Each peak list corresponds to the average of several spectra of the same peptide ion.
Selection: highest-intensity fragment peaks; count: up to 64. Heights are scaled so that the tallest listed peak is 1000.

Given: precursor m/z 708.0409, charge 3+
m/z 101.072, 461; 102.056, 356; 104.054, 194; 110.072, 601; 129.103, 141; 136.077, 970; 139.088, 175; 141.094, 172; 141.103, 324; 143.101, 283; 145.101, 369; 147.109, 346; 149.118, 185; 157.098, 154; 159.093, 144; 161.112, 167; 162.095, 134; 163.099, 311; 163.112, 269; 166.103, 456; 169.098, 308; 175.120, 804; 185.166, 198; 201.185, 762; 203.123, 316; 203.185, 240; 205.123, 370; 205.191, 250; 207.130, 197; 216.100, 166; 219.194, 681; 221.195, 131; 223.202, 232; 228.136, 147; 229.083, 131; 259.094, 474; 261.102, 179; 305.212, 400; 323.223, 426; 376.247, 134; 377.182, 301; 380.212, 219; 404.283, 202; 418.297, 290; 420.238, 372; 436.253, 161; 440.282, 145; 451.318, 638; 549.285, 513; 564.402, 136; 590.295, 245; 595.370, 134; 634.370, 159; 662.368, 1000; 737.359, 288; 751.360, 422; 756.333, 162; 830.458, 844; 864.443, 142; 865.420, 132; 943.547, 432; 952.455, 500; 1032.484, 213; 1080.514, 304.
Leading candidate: (+304.21)-DELPALVQSQFNVSDR, 0.99
Mods: an iTRAQ 8-plex tag on the N-terminus
Bond coverage: 12 of 15
Source protein: S-formylglutathione hydrolase YeiG (yeiG, P33018)
Position in protein: 123-138
Stretches of unproven order: P4-A5, N12-V13, S14-D15
Peak annotations: 101.072: Imm-Q | 102.056: Imm-E | 175.120: y1 | 305.212: cleaved tag | 377.182: y3 | 420.238: b1 | 549.285: b2 | 590.295: y5 | 634.370: a3 | 662.368: b3 | 737.359: y6 | 830.458: b5 | 865.420: y7 | 943.547: b6 | 952.455: y8 | 1080.514: y9

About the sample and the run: The sample analysed here came from Escherichia coli. The method of fragmentation was HCD.